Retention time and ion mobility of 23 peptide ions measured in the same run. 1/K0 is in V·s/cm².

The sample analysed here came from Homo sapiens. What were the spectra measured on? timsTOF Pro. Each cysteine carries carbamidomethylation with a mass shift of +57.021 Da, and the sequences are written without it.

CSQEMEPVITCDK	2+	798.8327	39.1	1.029
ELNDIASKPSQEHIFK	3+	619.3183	41.2	0.904
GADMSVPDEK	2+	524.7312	28.4	0.843
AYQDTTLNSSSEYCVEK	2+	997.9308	41.6	1.139
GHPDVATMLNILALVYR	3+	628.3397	104.2	0.917
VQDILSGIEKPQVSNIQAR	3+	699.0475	60.6	0.895
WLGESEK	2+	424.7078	27.1	0.794
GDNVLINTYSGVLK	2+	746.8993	67.8	1.025
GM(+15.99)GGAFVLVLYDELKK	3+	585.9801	84.2	0.912
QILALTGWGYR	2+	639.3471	72.7	0.954
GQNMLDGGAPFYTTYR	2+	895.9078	65.0	1.102
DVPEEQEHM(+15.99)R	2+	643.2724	15.0	0.918
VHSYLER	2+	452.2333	16.9	0.820
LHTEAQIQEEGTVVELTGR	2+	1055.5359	52.6	1.197
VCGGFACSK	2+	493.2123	19.8	0.825
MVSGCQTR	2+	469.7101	2.7	0.790
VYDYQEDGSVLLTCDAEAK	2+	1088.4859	60.8	1.214
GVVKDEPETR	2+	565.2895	15.9	0.890
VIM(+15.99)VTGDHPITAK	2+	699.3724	33.1	1.019
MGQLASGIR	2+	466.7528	32.1	0.815
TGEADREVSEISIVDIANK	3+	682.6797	61.5	0.952
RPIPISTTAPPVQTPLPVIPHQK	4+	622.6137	63.4	0.914
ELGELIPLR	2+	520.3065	67.8	0.864